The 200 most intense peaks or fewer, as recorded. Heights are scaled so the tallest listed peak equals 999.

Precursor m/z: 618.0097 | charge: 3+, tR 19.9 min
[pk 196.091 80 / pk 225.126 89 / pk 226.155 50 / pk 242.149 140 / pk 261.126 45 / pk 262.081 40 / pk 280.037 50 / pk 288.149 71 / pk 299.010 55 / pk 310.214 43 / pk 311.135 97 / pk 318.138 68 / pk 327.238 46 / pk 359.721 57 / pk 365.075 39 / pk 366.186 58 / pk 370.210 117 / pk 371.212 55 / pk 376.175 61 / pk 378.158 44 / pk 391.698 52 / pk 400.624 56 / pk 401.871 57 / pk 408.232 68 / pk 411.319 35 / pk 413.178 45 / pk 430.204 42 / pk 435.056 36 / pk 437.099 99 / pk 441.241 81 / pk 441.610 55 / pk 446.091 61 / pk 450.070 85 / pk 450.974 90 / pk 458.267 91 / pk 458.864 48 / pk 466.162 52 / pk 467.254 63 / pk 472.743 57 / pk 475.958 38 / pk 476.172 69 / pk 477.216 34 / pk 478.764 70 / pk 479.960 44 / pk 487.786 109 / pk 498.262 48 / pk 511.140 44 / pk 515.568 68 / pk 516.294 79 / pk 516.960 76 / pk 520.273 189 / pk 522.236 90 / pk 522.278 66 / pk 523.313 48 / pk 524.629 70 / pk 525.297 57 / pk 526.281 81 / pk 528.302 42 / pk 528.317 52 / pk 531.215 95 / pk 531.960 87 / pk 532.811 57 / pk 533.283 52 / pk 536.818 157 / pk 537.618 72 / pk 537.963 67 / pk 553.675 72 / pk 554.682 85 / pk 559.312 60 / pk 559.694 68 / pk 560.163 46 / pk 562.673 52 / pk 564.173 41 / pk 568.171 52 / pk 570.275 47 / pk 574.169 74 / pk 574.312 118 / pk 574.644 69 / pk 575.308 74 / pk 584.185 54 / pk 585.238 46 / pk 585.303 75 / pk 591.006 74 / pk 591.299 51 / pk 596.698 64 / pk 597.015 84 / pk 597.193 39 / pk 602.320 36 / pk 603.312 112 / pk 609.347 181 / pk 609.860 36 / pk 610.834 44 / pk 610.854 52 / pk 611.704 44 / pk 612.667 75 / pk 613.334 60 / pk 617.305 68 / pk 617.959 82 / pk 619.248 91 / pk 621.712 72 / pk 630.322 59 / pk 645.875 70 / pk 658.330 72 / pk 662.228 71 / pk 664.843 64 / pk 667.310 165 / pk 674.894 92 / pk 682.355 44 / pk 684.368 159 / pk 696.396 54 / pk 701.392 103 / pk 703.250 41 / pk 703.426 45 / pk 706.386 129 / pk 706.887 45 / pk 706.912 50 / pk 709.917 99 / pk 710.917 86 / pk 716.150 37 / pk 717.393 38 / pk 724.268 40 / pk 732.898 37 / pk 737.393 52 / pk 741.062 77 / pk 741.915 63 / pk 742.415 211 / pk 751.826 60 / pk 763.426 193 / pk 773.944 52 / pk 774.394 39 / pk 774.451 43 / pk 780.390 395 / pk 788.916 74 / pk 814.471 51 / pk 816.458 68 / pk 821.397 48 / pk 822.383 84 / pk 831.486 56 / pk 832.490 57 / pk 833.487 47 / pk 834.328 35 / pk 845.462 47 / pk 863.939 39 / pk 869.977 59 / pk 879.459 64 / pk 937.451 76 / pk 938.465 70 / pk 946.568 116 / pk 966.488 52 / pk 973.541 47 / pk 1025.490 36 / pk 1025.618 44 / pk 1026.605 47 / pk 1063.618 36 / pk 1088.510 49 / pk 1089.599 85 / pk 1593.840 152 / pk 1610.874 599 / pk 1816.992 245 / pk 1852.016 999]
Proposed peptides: {"LQQAGHKPIVLM[Oxidation]GGGTTK": 0.99}
Modifications: oxidation on M12
Monoisotopic mass: 1851.0037 Da
Error: +2.0 ppm
Intensity explained: 34%
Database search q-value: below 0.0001
Species: Caulobacter vibrioides
Order taken from the database: P8-I9, G13-K18
Fragment annotation:
y6: 520.273
y7: 667.310
y8: 780.390
y9: 879.459
y11: 1089.599
y12^2+: 609.347
y14^2+: 706.386
y15^2+: 741.915
y16: 1610.874
y17^2+: 869.977
b2: 242.149
b3: 370.210
b4: 441.241
b5: 498.262
b7: 763.426
b9: 973.541
b10^2+: 536.818
y7-CH4SO: 603.312
y15-H2O^2+: 732.898
y16-NH3: 1593.840
b2-NH3: 225.126
b9-NH3^2+: 478.764
b10-NH3^2+: 528.302
precursor: 1852.016
internal PIV: 310.214
b3 M+1: 371.212
y14^2+ M+1: 706.887

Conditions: Material from Caulobacter vibrioides NA1000 was analysed. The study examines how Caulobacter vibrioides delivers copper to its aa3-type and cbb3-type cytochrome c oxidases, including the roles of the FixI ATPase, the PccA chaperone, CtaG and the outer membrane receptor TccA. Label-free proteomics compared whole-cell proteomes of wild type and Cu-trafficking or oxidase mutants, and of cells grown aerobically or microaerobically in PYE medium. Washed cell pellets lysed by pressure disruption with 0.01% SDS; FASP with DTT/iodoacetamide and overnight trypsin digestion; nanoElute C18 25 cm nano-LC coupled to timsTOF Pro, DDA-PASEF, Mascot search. Experimental condition: strain: NA1000; material: whole cells. The protease used was trypsin. Analysis was carried out on timsTOF Pro.